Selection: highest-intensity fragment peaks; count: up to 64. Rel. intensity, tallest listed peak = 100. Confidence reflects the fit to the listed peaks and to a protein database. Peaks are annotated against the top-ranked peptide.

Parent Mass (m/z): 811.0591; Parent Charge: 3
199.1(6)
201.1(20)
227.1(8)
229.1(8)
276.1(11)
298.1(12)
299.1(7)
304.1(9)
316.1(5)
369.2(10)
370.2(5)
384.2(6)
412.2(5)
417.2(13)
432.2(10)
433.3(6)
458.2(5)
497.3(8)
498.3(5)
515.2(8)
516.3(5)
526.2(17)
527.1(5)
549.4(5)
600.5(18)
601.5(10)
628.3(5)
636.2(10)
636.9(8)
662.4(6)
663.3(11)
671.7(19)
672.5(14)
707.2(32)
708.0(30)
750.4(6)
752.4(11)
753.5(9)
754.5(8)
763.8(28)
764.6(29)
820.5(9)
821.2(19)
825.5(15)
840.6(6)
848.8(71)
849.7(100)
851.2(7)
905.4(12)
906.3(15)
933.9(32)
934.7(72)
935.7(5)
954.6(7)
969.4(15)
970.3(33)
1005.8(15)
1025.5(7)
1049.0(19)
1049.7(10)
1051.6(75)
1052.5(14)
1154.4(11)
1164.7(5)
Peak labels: 549.4 = y4 | 662.4 = y5 +L | 825.5 = y6 +Y | 954.6 = y7 +E | 1051.6 = y8 +P | 526.2 = y8^2+ | 1164.7 = y9 +I | 304.1 = b2 +[+57.0215]-VF | 417.2 = b3 +I | 663.3 = b5 +MD | 750.4 = b6 +S | 1025.5 = b8 +C[+57.0215]D | 1154.4 = b9 +E | 752.4 = y12-H2O^2+ | 276.1 = a2 | 1052.5 = y8 13C
Candidate: [+57.0215]-VFIMDSC[+57.0215]DELIPEYLNFIR
Match confidence: more likely than not

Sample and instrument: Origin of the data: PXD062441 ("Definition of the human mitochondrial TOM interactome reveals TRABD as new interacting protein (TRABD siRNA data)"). organism=Homo sapiens. Experimental condition: strain: HEK293 Flp-In T-REx; material: whole cell lysate; medium: SILAC DMEM high glucose with 10% dialyzed FBS; time: 72 h after siRNA transfection; silac mix: TRABD siRNA versus non-targeting siRNA. The peptides result from digestion with trypsin. The spectra come from Orbitrap Ascend, and fragmentation was by HCD. The fragment scans are low resolution (about ±0.5 m/z).